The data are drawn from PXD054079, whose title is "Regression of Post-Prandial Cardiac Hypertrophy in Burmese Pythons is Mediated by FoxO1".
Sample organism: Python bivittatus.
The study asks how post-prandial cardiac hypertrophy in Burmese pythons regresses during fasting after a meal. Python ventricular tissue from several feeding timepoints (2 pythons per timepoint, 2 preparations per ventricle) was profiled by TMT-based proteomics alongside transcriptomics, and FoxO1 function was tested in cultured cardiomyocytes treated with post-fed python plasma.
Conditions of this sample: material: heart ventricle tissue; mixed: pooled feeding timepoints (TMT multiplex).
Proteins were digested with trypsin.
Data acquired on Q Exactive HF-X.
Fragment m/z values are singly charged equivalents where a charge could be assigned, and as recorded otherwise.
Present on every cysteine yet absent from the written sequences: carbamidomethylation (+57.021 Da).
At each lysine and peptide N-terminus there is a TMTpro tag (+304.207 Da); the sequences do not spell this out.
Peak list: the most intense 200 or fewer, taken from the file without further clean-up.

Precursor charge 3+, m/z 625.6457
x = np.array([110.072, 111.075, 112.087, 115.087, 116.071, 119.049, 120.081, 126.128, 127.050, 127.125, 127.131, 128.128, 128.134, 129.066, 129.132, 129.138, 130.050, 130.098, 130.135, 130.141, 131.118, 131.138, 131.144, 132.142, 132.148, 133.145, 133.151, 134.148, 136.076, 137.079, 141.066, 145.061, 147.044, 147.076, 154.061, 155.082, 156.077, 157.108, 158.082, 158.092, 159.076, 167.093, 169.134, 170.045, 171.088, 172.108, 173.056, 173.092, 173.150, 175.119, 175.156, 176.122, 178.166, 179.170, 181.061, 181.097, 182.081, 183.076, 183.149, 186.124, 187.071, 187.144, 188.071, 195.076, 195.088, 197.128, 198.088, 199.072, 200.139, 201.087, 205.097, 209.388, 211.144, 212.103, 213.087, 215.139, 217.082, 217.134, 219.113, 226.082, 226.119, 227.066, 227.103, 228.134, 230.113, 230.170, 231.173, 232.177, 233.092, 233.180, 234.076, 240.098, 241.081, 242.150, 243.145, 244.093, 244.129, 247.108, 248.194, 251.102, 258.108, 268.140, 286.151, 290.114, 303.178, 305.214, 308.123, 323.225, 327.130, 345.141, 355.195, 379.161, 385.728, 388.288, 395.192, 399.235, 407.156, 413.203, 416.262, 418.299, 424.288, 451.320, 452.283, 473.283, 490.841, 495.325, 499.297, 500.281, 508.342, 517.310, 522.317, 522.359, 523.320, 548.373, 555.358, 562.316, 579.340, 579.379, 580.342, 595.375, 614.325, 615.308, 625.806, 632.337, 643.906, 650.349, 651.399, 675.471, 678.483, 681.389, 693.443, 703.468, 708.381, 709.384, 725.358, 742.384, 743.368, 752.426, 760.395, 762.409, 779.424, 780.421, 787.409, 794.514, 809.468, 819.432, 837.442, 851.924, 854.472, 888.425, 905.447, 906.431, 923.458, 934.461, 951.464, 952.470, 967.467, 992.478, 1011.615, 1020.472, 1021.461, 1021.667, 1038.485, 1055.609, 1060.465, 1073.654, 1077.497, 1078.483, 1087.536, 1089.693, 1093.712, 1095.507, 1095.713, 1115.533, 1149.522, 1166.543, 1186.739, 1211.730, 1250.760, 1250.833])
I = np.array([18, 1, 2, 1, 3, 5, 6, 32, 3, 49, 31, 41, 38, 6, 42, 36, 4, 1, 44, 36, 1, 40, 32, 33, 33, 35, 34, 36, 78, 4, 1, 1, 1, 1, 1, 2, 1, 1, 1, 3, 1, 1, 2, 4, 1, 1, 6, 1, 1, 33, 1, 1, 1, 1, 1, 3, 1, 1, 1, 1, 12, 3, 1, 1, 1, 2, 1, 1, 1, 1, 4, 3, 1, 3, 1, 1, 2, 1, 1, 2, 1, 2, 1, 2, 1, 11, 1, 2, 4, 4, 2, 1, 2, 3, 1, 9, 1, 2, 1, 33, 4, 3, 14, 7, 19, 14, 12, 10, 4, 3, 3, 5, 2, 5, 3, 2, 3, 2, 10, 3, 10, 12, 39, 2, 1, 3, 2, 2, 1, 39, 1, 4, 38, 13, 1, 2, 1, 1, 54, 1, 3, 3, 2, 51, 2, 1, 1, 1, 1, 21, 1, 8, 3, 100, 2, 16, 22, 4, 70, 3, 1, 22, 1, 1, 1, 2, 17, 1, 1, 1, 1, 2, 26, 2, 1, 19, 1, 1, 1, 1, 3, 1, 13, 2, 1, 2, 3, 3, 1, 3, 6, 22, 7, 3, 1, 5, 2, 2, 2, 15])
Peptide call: FAGEAGN(deam)YQDTIQR, almost certain
Modified residues: deamidation on N7 | Monoisotopic mass: 1873.9131 Da | Bond coverage: 13 of 13 | Source protein: Desmin (DES, A0A9F2KTA2) | Taxon: Python bivittatus | Observed mass: 1873.915 Da | Order not fixed by the main ion series: none
Matched peaks: 112.087 imm(R-17), 120.081 imm(F), 126.128 reporter, 127.125 reporter, 127.131 reporter, 128.128 reporter, 128.134 reporter, 129.066 internal-AG, 129.132 reporter, 129.138 reporter, 130.135 reporter, 130.141 reporter, 131.138 reporter, 131.144 reporter, 132.142 reporter, 132.148 reporter, 133.145 reporter, 133.151 reporter, 134.148 reporter, 136.076 imm(Y), 137.079 imm(Y) M+1, 145.061 internal-GN(deam)-28, 157.108 y1-18, 158.092 y1-17, 159.076 internal-GE-28, 173.056 internal-GN(deam), 173.092 internal-EA-28, 175.119 y1, 176.122 y1 M+1, 183.076 internal-EA-18, 187.071 internal-GE, 187.144 internal-TI-28, 197.128 internal-TI-18, 199.072 internal-DT-18, 201.087 internal-EA, 215.139 internal-TI, 217.082 internal-DT, 240.098 internal-AGE-18, 242.150 internal-IQ, 244.093 internal-QD, 258.108 internal-AGE, 286.151 y2-17, 303.178 y2, 305.214 cleaved tag, 327.130 internal-QDT-18, 345.141 internal-QDT, 399.235 y3-17, 407.156 internal-N(deam)YQ, 416.262 y3, 424.288 a1, 452.283 b1, 495.325 a2, 499.297 y4-18, 500.281 y4-17, 517.310 y4, 523.320 b2, 580.342 b3, 614.325 y5-18, 615.308 y5-17, 632.337 y5, 681.389 a4, 709.384 b4, 742.384 y6-18, 743.368 y6-17, 752.426 a5, 760.395 y6, 762.409 b5-18, 780.421 b5, 819.432 b6-18, 837.442 b6, 905.447 y7-18, 906.431 y7-17, 923.458 y7, 934.461 b7-18, 952.470 b7, 1020.472 y8-18, 1021.461 y8-17, 1038.485 y8, 1077.497 y9-18, 1078.483 y9-17, 1087.536 a8, 1095.507 y9, 1115.533 b8, 1149.522 y10-17, 1166.543 y10